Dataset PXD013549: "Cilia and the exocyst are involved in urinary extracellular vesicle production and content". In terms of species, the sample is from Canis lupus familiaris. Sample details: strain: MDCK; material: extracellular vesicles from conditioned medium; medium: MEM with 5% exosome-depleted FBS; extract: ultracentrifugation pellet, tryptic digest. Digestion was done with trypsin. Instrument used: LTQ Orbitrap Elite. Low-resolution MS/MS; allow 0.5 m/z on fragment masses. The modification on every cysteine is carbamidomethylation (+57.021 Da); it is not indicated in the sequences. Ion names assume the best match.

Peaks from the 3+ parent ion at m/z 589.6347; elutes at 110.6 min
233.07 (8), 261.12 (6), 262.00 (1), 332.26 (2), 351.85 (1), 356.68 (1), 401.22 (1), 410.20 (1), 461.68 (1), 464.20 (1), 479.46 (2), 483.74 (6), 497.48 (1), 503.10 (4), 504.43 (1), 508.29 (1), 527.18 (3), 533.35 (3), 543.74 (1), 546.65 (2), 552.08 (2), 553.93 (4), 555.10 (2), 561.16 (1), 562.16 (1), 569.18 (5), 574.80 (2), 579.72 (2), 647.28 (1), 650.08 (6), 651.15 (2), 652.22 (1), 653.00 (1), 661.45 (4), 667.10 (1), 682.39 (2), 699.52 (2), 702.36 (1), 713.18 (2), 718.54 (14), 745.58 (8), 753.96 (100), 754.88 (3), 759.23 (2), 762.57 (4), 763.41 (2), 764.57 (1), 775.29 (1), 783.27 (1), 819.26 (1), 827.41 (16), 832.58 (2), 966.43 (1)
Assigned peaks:
y4: 569.18
y5 +I: 682.39
y7++ +FH: 483.74
y8++ +V: 533.35
y10++ +QQ: 661.45
y11++ +N: 718.54
y12++ +A: 753.96
y12+++: 503.10
y13++ +F: 827.41
b2 +LF: 261.12
a2: 233.07
Putative peptide: LFANQQVFHISCFR
Posterior probability: 99%
Chemical formula: C81H119N23O20S
Monoisotopic mass: 1765.8722 Da
Precursor error: +5.7 ppm
Intensity explained: 68%
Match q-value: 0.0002
Neutral mass: 1765.882 Da
Stretches of unproven order: F8-H9, S11-R14